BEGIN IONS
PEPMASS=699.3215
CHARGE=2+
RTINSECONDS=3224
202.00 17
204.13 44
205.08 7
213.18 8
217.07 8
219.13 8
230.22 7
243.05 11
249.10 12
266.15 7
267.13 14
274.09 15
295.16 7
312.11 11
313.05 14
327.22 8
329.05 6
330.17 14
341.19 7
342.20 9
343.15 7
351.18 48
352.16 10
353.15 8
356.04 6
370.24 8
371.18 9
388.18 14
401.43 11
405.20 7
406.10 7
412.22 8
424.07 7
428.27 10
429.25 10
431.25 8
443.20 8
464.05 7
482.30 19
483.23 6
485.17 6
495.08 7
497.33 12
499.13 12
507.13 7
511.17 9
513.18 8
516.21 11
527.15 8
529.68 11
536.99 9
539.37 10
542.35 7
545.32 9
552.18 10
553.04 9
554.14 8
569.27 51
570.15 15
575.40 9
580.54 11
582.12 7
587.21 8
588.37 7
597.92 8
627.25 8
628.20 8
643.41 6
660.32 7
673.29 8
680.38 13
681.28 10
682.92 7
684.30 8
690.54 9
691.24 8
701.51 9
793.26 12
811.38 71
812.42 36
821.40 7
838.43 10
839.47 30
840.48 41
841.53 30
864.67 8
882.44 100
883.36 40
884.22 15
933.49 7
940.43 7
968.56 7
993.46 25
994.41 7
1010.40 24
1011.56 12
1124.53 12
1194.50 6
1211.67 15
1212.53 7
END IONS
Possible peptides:
* GESNQALESMFGK 99%
Elemental formula: C58H92N16O22S
Precursor mass error: -0.6 ppm
Explained intensity: 47%
Bond coverage: 9 of 12
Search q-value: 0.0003
Assignments:
y2	204.13
y3	351.18
y4	482.30
y5	569.27
y7	811.38
y8	882.44
y9	1010.40
y10	1124.53
y11	1211.67
b3	274.09
b4	388.18
b5	516.21
b6	587.21
y9-NH3	993.46
b4-H2O	370.24
b4-NH3	371.18
b5-NH3	499.13
parent-H2O²⁺	690.54
y3 M+1	352.16
y4 M+1	483.23
y5 M+1	570.15
y7 M+1	812.42
y8 M+1	883.36
y9-NH3 M+1	994.41
y9 M+1	1011.56
y11 M+1	1212.53

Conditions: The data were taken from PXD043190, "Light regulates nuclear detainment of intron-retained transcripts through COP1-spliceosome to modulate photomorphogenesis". Sample origin: Arabidopsis thaliana. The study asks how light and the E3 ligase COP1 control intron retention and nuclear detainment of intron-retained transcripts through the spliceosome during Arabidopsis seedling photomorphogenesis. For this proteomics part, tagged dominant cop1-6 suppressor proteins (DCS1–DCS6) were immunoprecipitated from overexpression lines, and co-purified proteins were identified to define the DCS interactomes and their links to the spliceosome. Protease for the digest: trypsin. Mass spectrometer: Orbitrap Fusion. Fragmentation method: HCD. The fragment scans are low resolution (about ±0.5 m/z).